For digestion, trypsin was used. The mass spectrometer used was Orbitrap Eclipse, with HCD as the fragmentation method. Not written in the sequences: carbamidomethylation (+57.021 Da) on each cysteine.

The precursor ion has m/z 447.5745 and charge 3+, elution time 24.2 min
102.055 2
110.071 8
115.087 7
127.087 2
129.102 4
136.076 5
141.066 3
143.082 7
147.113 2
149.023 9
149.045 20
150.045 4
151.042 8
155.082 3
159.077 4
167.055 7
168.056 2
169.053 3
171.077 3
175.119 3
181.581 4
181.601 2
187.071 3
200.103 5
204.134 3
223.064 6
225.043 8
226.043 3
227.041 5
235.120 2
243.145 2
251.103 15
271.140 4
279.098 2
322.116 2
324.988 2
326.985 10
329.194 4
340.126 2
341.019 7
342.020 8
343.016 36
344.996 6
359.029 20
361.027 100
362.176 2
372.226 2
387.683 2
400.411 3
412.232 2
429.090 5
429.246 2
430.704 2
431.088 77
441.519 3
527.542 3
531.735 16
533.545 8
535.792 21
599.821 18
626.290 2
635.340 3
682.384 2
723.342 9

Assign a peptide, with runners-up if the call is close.
AAGAPGPHGPVGPAGK [99%]

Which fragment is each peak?
H immonium at 110.071; a2+ at 115.087; y1-H2O+ at 129.102; b2+ at 143.082; y1+ at 147.113; b3+ at 200.103; y2+ at 204.134; a4+ at 243.145; b4+ at 271.140; y4+ at 372.226; y5+ at 429.246; y12++ at 535.792; y14++ at 599.821; y15++ at 635.340; y8+ at 682.384

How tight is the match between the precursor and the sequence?
Theory gives m/z 447.5738; the error is then +1.5 ppm.

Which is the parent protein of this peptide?
Collagen alpha-2(I) chain (COL1A2, P08123), residues 959 to 974.

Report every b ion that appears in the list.
b2, b3 and b4.

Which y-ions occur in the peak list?
y1, y2, y4, y5, y8, y12, y14 and y15.